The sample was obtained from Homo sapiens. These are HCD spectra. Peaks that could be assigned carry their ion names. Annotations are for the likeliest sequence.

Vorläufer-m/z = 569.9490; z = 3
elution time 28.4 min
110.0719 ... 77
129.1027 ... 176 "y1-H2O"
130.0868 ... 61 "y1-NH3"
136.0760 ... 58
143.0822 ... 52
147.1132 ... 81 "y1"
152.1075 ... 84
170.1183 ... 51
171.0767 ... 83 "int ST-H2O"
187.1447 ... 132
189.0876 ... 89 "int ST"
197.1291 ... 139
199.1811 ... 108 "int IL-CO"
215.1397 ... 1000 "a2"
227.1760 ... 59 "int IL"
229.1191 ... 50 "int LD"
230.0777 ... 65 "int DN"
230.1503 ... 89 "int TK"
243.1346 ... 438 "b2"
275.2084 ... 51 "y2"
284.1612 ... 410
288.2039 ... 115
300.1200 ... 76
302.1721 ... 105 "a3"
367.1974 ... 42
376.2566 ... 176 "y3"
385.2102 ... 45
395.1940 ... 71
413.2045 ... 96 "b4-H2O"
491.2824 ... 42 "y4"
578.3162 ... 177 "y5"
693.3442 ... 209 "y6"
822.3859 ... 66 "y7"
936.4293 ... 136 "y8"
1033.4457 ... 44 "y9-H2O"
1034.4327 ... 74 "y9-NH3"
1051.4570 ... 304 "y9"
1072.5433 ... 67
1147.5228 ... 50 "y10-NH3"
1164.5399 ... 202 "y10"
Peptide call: LESTILDNEDSDTKK
How sure: almost certain, 99%
Calculated mass: 1706.8210 Da
Intensity explained: 74%
Cleavages seen: 11 of 14
Observed mass: 1706.825 Da